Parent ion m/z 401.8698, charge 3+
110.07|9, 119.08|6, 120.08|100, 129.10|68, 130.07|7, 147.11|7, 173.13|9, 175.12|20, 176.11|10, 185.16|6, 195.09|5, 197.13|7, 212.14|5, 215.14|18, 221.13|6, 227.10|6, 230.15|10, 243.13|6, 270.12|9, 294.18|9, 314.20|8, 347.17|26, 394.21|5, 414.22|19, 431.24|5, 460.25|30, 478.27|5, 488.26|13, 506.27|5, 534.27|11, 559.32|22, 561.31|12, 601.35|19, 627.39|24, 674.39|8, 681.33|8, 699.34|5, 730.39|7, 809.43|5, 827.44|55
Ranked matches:
- EWTC[Carbamidomethyl]PNLKR	probable
Mods: carbamidomethylation on C4 | Elemental formula: C52H82N16O15S | Mass error: +0.8 ppm | Explained intensity: 9% | Backbone bonds with an ion: 3 of 8 | Species: Homo sapiens | Neutral mass: 1202.588 Da | Residues the ladder does not order: E1-T3, P5-K8
Annotated peaks: 175.12 [y1], 627.39 [y5], 314.20 [y5 2+], 394.21 [y6 2+]

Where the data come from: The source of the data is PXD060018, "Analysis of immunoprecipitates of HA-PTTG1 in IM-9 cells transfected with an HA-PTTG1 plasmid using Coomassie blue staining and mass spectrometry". The analysed material came from Homo sapiens. Recorded for this sample: strain: IM-9; material: cells; genotype: overexpression of HA-PTTG1; treatment: anti-HA immunoprecipitation (bait HA-PTTG1); extract: anti-HA agarose immunoprecipitate, SDS-PAGE gel bands. The protein sample was treated with trypsin for digestion. Acquired on LTQ Orbitrap with HCD.